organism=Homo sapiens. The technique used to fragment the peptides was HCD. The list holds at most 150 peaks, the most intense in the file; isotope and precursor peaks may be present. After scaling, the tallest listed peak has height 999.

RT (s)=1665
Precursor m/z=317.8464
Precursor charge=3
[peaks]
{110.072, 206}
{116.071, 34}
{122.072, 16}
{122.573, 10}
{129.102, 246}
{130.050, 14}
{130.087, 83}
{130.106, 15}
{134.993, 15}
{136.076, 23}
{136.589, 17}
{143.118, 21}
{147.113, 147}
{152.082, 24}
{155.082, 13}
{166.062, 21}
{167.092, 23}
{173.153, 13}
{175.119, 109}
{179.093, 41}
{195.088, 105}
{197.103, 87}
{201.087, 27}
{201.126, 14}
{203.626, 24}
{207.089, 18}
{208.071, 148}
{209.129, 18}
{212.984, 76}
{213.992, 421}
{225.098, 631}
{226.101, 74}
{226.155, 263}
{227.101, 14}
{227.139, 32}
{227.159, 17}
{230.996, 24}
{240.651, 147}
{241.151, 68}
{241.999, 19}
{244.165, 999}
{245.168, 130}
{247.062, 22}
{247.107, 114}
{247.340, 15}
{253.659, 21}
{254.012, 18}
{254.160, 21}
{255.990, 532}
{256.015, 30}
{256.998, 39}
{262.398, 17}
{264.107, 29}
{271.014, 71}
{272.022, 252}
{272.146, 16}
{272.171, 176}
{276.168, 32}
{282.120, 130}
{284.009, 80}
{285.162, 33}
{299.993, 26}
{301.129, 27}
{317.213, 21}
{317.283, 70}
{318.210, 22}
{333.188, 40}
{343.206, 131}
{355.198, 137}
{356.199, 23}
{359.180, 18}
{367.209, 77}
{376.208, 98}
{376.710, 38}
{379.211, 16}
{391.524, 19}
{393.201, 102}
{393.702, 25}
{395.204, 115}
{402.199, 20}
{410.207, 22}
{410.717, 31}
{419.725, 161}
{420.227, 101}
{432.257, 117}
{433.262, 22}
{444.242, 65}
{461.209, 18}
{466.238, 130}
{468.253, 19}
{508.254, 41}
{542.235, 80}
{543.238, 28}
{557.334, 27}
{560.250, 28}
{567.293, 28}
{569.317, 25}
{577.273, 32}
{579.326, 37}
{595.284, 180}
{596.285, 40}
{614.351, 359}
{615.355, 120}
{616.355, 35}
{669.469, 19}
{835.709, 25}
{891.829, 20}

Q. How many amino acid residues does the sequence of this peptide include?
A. It contains 9 residues.

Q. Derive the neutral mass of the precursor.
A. In daltons, 950.517, from (m/z − 1.00728) × 3.

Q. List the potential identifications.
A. LSHGLAEPK - confident

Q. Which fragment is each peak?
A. imm. H = 110.072; y1-H2O = 129.102; y1-NH3 = 130.087; y1-H2O+i = 130.106; y1 = 147.113; b2 = 201.126; y2-H2O = 226.155; y2-NH3 = 227.139; y2-H2O+i = 227.159; y2 = 244.165; y2+i = 245.168; internal-SHG-H2O = 264.107; internal-SHG = 282.120; y3-H2O = 355.198; y3-H2O+i = 356.199; a4 = 367.209; y7(2+) = 376.208; y7(2+)+i = 376.710; internal-HGLA = 379.211; b4 = 395.204; y8-H2O(2+) = 410.717; y8(2+) = 419.725; y8(2+)+i = 420.227; y4 = 444.242; y5 = 557.334; b6 = 579.326; y6 = 614.351; y6+i = 615.355; y6+2i = 616.355

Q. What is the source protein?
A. Clarin-3 (CLRN3, Q8NCR9), residues 64 to 72.

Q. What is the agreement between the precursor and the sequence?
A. Referenced to the computed m/z of 317.8468, the error is -1.2 ppm.

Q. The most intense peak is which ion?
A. The ion y2 accounts for m/z 244.165: the last 2 residues (PK), charge 1+.